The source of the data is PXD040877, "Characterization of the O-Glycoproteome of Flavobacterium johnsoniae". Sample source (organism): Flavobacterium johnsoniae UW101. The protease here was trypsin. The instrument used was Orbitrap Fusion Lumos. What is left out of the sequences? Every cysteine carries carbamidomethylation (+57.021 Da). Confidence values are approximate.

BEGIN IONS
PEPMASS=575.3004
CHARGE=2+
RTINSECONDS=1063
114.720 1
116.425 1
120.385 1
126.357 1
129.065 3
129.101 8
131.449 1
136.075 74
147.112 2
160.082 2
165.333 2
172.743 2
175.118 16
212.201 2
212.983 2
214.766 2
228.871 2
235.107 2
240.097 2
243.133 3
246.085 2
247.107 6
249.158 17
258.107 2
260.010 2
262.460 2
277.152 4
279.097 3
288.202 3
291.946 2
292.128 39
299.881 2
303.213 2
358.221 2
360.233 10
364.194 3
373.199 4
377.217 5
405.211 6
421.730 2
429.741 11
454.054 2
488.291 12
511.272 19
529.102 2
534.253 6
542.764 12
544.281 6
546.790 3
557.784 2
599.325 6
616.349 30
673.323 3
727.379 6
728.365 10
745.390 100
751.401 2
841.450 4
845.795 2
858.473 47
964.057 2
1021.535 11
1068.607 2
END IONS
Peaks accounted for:
175.12  y1 +R
303.21  y2 +K
360.23  y3 +G
488.29  y4 +Q
616.35  y5 +Q
745.39  y6 +E
373.20  y6++
858.47  y7 +I
429.74  y7++
1021.54  y8 +Y
511.27  y8++
546.79  y9++ +A
129.07  b2 +GA
292.13  b3 +Y
405.21  b4 +I
534.25  b5 +E
599.33  y5-NH3
727.38  y6-H2O
728.37  y6-NH3
364.19  y6-H2O++
841.45  y7-NH3
377.22  a4
235.11  internal AY
240.10  internal EQ-H2O
243.13  internal IE
249.16  internal YI-CO
258.11  internal EQ
277.15  internal YI
136.08  Imm-Y
Candidates, best first:
  GAYIEQQGKR (confidence 99%)
Modifications: none
Formula: C49H80N16O16
Precursor error: -6.6 ppm
Protein: Peptidase subfamily M16B-like protein (Fjoh_1543, A5FJP3)
Observed mass: 1148.586 Da
Stretches of unproven order: none